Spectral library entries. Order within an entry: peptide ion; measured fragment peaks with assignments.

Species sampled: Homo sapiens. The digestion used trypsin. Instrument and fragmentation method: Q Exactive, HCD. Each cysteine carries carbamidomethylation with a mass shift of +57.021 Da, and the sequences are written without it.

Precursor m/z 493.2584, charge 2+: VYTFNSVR
-----
723.377;100 = y6
136.076;84 = Y immonium
207.113;59
235.144;50 = a2
622.328;33 = y5
886.440;21 = y7
120.081;20 = F immonium
475.262;18 = y4
175.119;18 = y1
751.360;17
129.102;15
263.138;13 = b2
733.358;12
147.113;12
868.430;11 = y7-18
235.108;9
434.718;8 = y7-18(2+)
258.144;8
130.086;7
264.079;7
221.128;7 = internal TF-28
173.092;6
422.240;6
249.123;5 = internal TF
482.309;5
813.425;5
162.091;5
288.203;5
714.361;5
729.462;5
275.171;5
257.160;5 = y2-17
679.350;4
145.097;4
265.118;4 = internal YT
872.514;4
458.235;4 = y4-17
330.129;4
758.477;4
346.222;4
-----
Confidence in the match: secure, 99%